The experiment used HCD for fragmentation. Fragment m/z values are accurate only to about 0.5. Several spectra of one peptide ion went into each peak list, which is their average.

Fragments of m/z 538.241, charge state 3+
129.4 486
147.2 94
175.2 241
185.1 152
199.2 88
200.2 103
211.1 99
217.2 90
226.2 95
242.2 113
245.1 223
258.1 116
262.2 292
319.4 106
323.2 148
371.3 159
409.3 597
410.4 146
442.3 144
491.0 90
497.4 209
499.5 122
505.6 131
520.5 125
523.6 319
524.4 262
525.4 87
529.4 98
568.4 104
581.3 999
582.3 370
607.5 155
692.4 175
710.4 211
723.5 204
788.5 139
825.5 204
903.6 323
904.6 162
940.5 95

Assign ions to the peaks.
175.2 = y1 +R; 262.2 = y2 +S; 409.3 = y3 +F; 581.3 = y5 +GD; 710.4 = y6 +E; 825.5 = y7 +D; 940.5 = y8 +D; 242.2 = b2 +KI; 371.3 = b3 +E; 499.5 = b4 +Q; 788.5 = b7 +SSD; 903.6 = b8 +D; 692.4 = y6-H2O; 568.4 = b5-H2O; 410.4 = y3 M+1; 582.3 = y5 M+1; 904.6 = b8 M+1

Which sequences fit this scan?
KIEQSSDDEGDFSR
Confidence: 0.99

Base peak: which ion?
m/z: 581.3 | Ion: y5 | Description: the last 5 residues (GDFSR), charge 1+

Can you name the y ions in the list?
y1, y2, y3, y5, y6, y7 and y8.

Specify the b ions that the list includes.
b2, b3, b4, b7 and b8.